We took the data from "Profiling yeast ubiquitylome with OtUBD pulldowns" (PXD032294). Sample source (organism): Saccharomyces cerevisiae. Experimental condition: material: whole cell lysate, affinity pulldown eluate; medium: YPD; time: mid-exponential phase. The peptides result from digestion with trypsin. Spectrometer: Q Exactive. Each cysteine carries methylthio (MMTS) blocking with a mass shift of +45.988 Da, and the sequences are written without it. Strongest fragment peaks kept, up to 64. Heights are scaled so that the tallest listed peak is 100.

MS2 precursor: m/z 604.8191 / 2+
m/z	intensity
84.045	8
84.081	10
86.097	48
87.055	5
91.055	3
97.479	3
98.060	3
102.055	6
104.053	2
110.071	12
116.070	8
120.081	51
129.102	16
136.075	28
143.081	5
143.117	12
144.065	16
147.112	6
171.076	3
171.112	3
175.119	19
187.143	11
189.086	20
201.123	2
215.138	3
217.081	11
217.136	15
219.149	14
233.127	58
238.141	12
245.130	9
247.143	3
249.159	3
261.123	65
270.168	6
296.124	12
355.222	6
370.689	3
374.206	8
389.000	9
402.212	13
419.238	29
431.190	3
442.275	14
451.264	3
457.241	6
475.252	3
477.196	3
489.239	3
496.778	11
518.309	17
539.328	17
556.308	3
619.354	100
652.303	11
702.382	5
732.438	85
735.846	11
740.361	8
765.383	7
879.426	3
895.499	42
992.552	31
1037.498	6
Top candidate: DTPYITVPFR (prob. 99%)
Mods: none
Elemental formula: C57H85N13O16
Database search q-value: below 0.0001
Species: Saccharomyces cerevisiae
Neutral mass: 1207.624 Da
Marked peaks: 175.119 [y(1)], 419.238 [y(3)], 518.309 [y(4)], 619.354 [y(5)], 732.438 [y(6)], 895.499 [y(7)], 992.552 [y(8)], 496.778 [y(8) 2+], 217.081 [b(2)], 477.196 [b(4)], 402.212 [y(3)-NH3], 296.124 [b(3)-H2O], 189.086 [a(2)], 187.143 [int. IT-CO], 201.123 [int. TV], 215.138 [int. IT], 233.127 [int. PY-CO], 261.123 [int. PY], 374.206 [int. PYI], 475.252 [int. TPYI], 86.097 [immonium L/I], 120.081 [immonium F], 136.075 [immonium Y]